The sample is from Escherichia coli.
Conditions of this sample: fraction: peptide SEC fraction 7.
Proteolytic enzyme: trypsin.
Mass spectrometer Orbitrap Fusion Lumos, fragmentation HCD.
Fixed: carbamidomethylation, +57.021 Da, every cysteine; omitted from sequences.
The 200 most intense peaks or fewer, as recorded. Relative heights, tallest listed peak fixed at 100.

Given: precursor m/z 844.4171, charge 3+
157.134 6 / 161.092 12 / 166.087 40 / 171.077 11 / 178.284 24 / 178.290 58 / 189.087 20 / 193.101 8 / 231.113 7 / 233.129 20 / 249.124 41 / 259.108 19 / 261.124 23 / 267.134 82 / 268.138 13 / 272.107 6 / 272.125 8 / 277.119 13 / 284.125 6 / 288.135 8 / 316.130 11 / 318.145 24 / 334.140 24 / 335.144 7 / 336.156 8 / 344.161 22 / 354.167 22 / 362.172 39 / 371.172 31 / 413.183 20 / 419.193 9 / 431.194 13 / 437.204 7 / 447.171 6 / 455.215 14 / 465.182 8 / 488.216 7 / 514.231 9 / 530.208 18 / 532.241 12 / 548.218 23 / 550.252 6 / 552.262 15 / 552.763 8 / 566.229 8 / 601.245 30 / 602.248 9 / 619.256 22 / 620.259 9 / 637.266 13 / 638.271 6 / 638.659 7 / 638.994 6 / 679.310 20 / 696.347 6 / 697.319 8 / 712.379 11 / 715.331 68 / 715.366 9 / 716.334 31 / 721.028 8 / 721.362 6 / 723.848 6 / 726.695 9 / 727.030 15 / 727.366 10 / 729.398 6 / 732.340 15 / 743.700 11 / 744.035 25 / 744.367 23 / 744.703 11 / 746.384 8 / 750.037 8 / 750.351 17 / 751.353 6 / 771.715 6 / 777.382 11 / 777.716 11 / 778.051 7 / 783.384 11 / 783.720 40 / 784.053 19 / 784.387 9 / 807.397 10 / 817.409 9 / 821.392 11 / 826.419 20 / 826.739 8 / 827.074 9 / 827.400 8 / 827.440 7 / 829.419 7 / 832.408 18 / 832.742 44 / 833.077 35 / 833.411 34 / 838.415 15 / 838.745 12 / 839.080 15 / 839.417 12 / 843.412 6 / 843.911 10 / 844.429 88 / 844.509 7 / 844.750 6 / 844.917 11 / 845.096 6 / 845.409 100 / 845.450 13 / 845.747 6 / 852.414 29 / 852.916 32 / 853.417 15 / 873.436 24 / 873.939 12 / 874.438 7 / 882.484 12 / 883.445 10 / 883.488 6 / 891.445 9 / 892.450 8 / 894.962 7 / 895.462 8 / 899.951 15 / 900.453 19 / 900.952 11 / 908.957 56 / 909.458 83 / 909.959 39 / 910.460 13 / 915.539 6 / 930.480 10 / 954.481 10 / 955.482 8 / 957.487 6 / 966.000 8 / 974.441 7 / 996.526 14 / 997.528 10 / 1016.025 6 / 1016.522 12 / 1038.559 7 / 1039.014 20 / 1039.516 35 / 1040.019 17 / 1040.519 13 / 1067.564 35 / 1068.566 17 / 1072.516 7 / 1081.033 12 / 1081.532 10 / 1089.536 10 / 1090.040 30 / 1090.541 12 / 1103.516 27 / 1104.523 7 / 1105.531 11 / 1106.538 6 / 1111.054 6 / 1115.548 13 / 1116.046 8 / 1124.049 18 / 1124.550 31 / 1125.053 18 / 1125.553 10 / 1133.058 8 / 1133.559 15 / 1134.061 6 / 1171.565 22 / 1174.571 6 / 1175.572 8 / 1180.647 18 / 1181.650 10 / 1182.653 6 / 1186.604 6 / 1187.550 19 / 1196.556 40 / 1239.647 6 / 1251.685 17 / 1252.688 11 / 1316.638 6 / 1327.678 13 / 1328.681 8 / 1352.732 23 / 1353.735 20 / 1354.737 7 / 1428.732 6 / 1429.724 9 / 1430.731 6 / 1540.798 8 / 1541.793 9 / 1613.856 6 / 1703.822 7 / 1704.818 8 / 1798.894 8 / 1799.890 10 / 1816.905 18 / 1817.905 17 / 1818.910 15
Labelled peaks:
y1+: 166.09
y2+: 267.13
y3+: 354.17
y4+: 455.22
y6+: 715.33
y10+: 1089.54
y17++: 891.45
b2+: 277.12
b3+: 334.14
b4+: 465.18
b5+: 566.23
b6+: 637.27
b7+: 750.35
b8+: 821.39
b11+: 1105.53
b17+: 1703.82
b17++: 852.41
b18+: 1816.91
b18++: 908.96
b19++: 957.49
b20++: 1039.01
b22++: 1133.06
y3-H2O+: 336.16
y4-H2O+: 437.20
y6-H2O+: 697.32
b2-H2O+: 259.11
b3-H2O+: 316.13
b4-H2O+: 447.17
b5-H2O+: 548.22
b6-H2O+: 619.26
b7-H2O+: 732.34
b10-H2O+: 974.44
b18-H2O+: 1798.89
b18-NH3+: 1799.89
b18-H2O++: 899.95
b21-NH3++: 1081.03
b22-H2O++: 1124.05
b22-NH3++: 1124.55
a2+: 249.12
prec-H2O+++: 838.42
int PYT-H2O: 344.16
int PYT: 362.17
int PYTST: 550.25
y2+ iso1: 268.14
b3+ iso1: 335.14
b6-H2O+ iso1: 620.26
b6+ iso1: 638.27
y6+ iso1: 716.33
b7+ iso1: 751.35
prec-H2O+++ iso1: 838.75
prec-H2O+++ iso2: 839.08
prec-H2O+++ iso3: 839.42
b17++ iso1: 852.92
b17++ iso2: 853.42
b18-H2O++ iso1: 900.45
b18-H2O++ iso2: 900.95
b18++ iso1: 909.46
b18++ iso2: 909.96
b18++ iso3: 910.46
b20++ iso1: 1039.52
b20++ iso2: 1040.02
b20++ iso3: 1040.52
b21-NH3++ iso1: 1081.53
y10+ iso1: 1090.54
b11+ iso1: 1106.54
b22-NH3++ iso1: 1125.05
b22-NH3++ iso2: 1125.55
b22++ iso1: 1133.56
b22++ iso2: 1134.06
b17+ iso1: 1704.82
b18+ iso1: 1817.91
b18+ iso2: 1818.91
Suggested sequence: EFGMTAIANGISLHGGFLPYTSTF [almost certain]
Chemical formula: C117H171N27O34S
Theoretical neutral mass: 2530.2202 Da
Protein match: Transketolase 1 (tktA, P27302)
Position in protein: 411-434
Protein's organism: Escherichia coli
Measured neutral mass: 2530.229 Da
Stretches of unproven order: E1-F2, N9-I11, S12-H14, G15-F17